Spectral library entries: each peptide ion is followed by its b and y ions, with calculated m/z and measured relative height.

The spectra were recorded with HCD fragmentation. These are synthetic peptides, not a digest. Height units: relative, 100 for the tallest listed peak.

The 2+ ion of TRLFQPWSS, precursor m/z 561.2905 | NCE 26
106.05 -> 3.0 y1
193.08 -> 18.0 y2
258.16 -> 2.0 b2
323.69 -> 12.0 b5²⁺
372.21 -> 13.0 b6²⁺
379.16 -> 2.0 y3
465.25 -> 9.0 b7²⁺
476.21 -> 27.0 y4
508.77 -> 18.0 b8²⁺
518.31 -> 8.0 b4
604.27 -> 1.0 y5
646.37 -> 100.0 b5
743.42 -> 1.0 b6
929.50 -> 30.0 b7
1016.53 -> 3.0 b8

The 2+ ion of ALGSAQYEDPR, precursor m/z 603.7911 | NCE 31
175.12 -> 6.0 y1
185.13 -> 15.0 b2
242.15 -> 5.0 b3
272.17 -> 100.0 y2
329.18 -> 3.0 b4
387.20 -> 3.0 y3
400.22 -> 2.0 b5
516.24 -> 5.0 y4
528.28 -> 2.0 b6
679.30 -> 16.0 y5
807.36 -> 13.0 y6
878.40 -> 11.0 y7
935.41 -> 1.0 b9
965.43 -> 6.0 y8
1022.45 -> 36.0 y9

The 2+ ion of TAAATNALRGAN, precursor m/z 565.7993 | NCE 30
133.06 -> 46.0 y1
173.09 -> 100.0 b2
244.13 -> 82.0 b3
315.17 -> 20.0 b4
408.72 -> 10.0 y8²⁺
416.21 -> 7.0 b5
417.22 -> 17.0 y4
515.28 -> 9.0 y11²⁺
530.30 -> 30.0 y5
601.34 -> 57.0 y6
715.38 -> 58.0 y7
816.43 -> 82.0 y8
887.47 -> 53.0 y9
958.51 -> 62.0 y10
998.54 -> 7.0 b11

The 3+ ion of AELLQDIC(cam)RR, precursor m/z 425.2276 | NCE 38
175.12 -> 51.2 y1
201.09 -> 59.5 b2
246.13 -> 3.6 y3²⁺
302.67 -> 100.0 y4²⁺
331.22 -> 3.6 y2
360.18 -> 15.5 y5²⁺
424.21 -> 41.7 y6²⁺
480.76 -> 75.0 y7²⁺
491.25 -> 4.8 y3
537.30 -> 72.6 y8²⁺
601.82 -> 13.1 y9²⁺
604.33 -> 6.0 y4
719.36 -> 3.6 y5
847.42 -> 2.4 y6

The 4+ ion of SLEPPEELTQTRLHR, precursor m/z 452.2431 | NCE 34
175.12 -> 62.0 y1
201.12 -> 44.0 b2
291.19 -> 1.0 y4²⁺
312.18 -> 4.0 y2
330.17 -> 12.0 b3
341.71 -> 9.0 y5²⁺
342.21 -> 4.0 y8³⁺
405.74 -> 19.0 y6²⁺
425.26 -> 7.0 y3
427.22 -> 25.0 b4
456.26 -> 100.0 y7²⁺
460.58 -> 15.0 y11³⁺
492.94 -> 16.0 y12³⁺
512.80 -> 93.0 y8²⁺
524.27 -> 23.0 b5
577.33 -> 100.0 y9²⁺
641.85 -> 40.0 y10²⁺
653.31 -> 5.0 b6
690.37 -> 60.0 y11²⁺
738.90 -> 2.0 y12²⁺
782.36 -> 7.0 b7

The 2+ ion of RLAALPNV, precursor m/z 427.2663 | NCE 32
118.09 -> 5.0 y1
232.13 -> 6.0 y2
329.18 -> 15.0 y3
341.23 -> 1.0 b3
412.27 -> 30.0 b4
525.35 -> 100.0 b5
736.45 -> 18.0 b7

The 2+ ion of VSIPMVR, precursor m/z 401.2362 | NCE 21
175.12 -> 1.0 y1
187.11 -> 12.0 b2
251.64 -> 17.0 y4²⁺
300.19 -> 2.0 b3
308.19 -> 14.0 y5²⁺
405.23 -> 2.0 y3
502.28 -> 100.0 y4
615.36 -> 15.0 y5
702.40 -> 20.0 y6

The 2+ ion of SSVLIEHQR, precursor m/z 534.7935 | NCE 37
175.07 -> 21.0 b2
175.12 -> 23.0 y1
274.14 -> 39.0 b3
285.14 -> 2.0 y4²⁺
303.18 -> 14.0 y2
341.69 -> 12.0 y5²⁺
387.22 -> 12.0 b4
398.23 -> 16.0 y6²⁺
440.24 -> 48.0 y3
447.76 -> 4.0 y7²⁺
569.28 -> 81.0 y4
682.36 -> 100.0 y5
795.45 -> 81.0 y6
894.52 -> 15.0 y7
981.55 -> 2.0 y8